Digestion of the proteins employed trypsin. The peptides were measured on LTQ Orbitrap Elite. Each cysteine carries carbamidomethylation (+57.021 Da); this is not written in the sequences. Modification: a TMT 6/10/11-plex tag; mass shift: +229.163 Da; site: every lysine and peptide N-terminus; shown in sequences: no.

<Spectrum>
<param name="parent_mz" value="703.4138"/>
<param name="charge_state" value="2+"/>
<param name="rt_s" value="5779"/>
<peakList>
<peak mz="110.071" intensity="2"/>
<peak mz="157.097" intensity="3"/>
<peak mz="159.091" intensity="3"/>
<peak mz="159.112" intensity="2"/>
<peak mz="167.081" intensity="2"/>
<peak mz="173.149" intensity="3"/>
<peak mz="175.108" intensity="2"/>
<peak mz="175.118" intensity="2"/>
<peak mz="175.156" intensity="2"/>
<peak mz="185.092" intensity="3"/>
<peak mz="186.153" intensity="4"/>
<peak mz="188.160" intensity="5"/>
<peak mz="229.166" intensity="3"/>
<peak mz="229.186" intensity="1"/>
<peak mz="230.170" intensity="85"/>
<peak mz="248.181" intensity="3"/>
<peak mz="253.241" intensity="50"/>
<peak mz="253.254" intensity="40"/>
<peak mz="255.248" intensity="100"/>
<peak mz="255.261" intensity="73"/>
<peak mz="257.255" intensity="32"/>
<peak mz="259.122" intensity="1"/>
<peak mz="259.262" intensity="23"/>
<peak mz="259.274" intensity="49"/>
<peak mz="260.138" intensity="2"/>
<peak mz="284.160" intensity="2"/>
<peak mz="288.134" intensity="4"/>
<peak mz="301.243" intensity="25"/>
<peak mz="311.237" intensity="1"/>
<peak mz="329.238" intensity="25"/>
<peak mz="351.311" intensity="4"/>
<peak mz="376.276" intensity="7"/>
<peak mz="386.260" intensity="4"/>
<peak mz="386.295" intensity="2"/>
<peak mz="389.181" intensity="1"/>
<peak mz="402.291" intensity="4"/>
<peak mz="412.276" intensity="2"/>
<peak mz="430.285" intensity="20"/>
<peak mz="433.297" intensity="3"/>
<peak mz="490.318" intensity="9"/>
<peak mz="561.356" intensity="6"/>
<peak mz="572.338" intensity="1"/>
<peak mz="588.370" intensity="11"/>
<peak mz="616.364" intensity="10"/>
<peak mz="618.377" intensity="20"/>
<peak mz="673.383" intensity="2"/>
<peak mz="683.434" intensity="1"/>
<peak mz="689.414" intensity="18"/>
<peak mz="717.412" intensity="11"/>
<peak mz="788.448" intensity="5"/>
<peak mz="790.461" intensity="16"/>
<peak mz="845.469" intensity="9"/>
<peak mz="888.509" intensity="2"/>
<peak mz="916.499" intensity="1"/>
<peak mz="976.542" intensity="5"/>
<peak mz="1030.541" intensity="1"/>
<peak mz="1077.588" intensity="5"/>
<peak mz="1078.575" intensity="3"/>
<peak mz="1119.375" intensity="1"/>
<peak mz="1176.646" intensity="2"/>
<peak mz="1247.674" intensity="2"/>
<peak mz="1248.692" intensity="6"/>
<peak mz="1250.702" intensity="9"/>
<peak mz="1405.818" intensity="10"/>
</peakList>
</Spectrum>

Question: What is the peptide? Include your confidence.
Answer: VTWTAGAGGK
How sure: 0.99

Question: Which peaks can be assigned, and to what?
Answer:
- 159.091: Imm-W
- 230.170: intact tag
- 301.243: a1
- 329.238: b1
- 376.276: y1
- 389.181: internal TWT
- 402.291: a2
- 412.276: b2-H2O
- 430.285: b2
- 433.297: y2
- 490.318: y3
- 561.356: y4
- 588.370: a3
- 616.364: b3
- 618.377: y5
- 689.414: y6
- 717.412: b4
- 788.448: b5
- 790.461: y7
- 845.469: b6
- 976.542: y8
- 1030.541: b9
- 1077.588: y9
- 1405.818: p

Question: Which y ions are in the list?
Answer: y1, y2, y3, y4, y5, y6, y7, y8 and y9.